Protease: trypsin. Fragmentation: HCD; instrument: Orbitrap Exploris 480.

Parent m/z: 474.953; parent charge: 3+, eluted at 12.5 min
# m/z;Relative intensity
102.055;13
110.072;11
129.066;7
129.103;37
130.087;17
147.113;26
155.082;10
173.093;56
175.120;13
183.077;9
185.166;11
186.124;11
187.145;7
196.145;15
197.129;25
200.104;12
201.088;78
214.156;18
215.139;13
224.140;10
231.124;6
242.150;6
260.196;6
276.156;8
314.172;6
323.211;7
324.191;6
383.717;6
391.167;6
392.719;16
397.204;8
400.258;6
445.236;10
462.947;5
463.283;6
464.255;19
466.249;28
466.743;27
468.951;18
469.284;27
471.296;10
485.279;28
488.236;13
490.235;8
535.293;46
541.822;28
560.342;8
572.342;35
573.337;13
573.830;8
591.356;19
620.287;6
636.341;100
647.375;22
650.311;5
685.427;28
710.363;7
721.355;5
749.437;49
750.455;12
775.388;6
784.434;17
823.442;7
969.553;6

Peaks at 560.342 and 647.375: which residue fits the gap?
The two peaks differ by 87.033; this matches serine (S), residue mass 87.032.

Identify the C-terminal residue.
The residue is lysine (K).

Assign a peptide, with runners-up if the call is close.
* QIVIGKHSGTAALK (99%)

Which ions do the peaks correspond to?
y1 (147.113), y2 (260.196), y6 (560.342), y7 (647.375), y7²⁺ (324.191), y8 (784.434), y8²⁺ (392.719), y10 (969.553), y10²⁺ (485.279), y11²⁺ (541.822), y12²⁺ (591.356), b2 (242.150), y1-H2O (129.103), y1-NH3 (130.087), y8-H2O²⁺ (383.717), b2-H2O (224.140), b3-H2O (323.211), a2 (214.156), precursor-H2O³⁺ (468.951), immonium H (110.072), precursor-H2O³⁺ isotope (469.284)
Probably mixed in: AEITAAM[+15.9949]VK, charge 2, m/z 475.26; its peaks: b2 (201.088), b3 (314.172), y4 (464.255), y5 (535.293), y6 (636.341)